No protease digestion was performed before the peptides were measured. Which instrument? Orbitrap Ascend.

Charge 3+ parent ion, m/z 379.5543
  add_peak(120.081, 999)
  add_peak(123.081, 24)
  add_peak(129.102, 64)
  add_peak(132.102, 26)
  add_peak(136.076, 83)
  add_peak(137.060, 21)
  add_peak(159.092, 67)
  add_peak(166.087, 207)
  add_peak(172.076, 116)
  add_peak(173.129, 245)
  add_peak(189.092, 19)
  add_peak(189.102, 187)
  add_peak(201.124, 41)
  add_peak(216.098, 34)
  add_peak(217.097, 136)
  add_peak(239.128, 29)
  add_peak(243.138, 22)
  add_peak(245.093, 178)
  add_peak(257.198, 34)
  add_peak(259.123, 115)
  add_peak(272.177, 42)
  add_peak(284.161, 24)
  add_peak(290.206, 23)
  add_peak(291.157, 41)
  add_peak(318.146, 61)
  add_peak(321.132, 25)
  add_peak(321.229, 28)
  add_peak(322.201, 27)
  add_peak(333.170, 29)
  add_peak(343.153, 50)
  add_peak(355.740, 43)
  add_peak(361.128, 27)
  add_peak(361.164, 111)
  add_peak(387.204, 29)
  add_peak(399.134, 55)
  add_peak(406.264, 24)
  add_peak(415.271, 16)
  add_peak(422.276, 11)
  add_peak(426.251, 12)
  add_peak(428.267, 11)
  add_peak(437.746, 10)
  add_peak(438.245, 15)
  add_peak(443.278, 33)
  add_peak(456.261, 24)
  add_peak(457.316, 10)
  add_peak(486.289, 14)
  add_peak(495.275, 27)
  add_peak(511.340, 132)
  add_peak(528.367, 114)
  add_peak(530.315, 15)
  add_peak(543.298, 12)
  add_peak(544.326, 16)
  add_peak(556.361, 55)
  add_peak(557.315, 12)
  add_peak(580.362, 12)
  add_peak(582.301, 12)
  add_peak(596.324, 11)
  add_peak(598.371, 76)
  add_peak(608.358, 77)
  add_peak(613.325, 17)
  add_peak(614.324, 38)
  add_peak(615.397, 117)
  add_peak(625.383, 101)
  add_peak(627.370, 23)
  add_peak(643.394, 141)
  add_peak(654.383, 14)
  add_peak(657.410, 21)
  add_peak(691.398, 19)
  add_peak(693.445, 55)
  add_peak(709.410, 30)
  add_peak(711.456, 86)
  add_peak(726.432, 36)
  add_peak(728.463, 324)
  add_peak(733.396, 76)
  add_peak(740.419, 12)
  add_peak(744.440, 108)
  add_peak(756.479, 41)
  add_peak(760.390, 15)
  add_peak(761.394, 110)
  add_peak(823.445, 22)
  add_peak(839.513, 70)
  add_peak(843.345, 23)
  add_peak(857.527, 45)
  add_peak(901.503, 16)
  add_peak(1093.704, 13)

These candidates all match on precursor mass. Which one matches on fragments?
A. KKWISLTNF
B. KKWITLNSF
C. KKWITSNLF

Option: A; peptide: KKWISLTNF.

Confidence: high
Fragment assignments:
166.087  y1 +F
257.198  b2 +KK
129.102  b2^2
443.278  b3 +W
556.361  b4 +I
643.394  b5 +S
322.201  b5^2
756.479  b6 +L
857.527  b7 +T
486.289  b8^2 +N
426.251  b3-NH3
625.383  b5-H2O
839.513  b7-H2O
528.367  a4
615.397  a5
387.204  int. WIS
428.267  int. KWI
120.081  imm F
159.092  imm W